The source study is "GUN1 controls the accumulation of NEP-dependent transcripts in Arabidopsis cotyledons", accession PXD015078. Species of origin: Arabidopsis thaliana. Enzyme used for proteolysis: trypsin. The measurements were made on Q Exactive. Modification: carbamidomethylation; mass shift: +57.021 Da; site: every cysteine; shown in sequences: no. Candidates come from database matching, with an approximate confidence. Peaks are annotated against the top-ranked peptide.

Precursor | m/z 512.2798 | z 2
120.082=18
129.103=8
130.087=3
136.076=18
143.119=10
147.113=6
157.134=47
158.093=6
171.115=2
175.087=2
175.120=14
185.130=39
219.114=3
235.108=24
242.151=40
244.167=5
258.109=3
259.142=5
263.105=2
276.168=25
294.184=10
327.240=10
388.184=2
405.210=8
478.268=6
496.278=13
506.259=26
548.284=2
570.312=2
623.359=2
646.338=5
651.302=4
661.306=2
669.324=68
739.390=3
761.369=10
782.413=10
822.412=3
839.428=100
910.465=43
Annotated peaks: y1 = 175.120, y2 = 276.168, y3 = 405.210, y4 = 506.259, y5 = 669.324, y6 = 782.413, y7 = 839.428, y8 = 910.465, b2 = 185.130, b3 = 242.151, y1-NH3 = 158.093, y2-NH3 = 259.142, y3-NH3 = 388.184, y7-NH3 = 822.412, a2 = 157.134, internal-GL-CO = 143.119, internal-GL = 171.115, Y immonium = 136.076
Candidate: LAGLYTETR
Confidence in the match: 99%
Modifications: none
Theoretical neutral mass: 1022.5397 Da
Error: +5.3 ppm
Backbone bonds with an ion: 8 of 8
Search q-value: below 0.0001
Observed mass: 1022.545 Da
Residues whose order the peaks leave open: none